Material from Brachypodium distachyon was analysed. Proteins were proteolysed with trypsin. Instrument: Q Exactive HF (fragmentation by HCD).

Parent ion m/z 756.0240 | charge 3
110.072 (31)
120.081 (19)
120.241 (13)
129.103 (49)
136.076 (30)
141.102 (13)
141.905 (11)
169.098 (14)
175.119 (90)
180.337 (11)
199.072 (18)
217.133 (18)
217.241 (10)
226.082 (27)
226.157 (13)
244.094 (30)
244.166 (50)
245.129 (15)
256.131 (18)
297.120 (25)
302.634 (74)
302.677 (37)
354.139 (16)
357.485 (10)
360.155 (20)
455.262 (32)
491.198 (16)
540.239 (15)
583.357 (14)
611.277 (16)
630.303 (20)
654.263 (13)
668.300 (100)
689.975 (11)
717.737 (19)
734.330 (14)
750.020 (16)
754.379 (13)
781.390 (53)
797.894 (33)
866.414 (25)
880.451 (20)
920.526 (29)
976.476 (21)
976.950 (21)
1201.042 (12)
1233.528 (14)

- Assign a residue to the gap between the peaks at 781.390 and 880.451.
  A difference of 99.061 is observed; it matches valine (V), residue mass 99.068.

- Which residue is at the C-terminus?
  That is arginine (R).

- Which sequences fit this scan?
  ENAGYHSLRDNEVLGASYDR (very strong)

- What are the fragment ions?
  y(1)	175.119
y(4)	540.239
y(5)	611.277
y(6)	668.300
y(7)	781.390
y(8)	880.451
y(13)^2	754.379
y(14)^2	797.894
y(15)^2	866.414
y(17)^2	976.476
b(2)	244.094
b(2)-H2O	226.082
b(3)-H2O	297.120
b(4)-H2O	354.139
b(6)-H2O	654.263
b(13)-H2O^2	734.330
precursor-H2O^3	750.020
imm H	110.072
imm Y	136.076

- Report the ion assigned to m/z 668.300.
  Peak m/z 668.300 -> y(6): the last 6 residues (GASYDR), charge 1+.

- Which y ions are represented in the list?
  y1, y4, y5, y6, y7, y8, y13, y14, y15 and y17.

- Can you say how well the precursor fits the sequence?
  The error is +4.0 ppm relative to the theoretical m/z of 756.0210.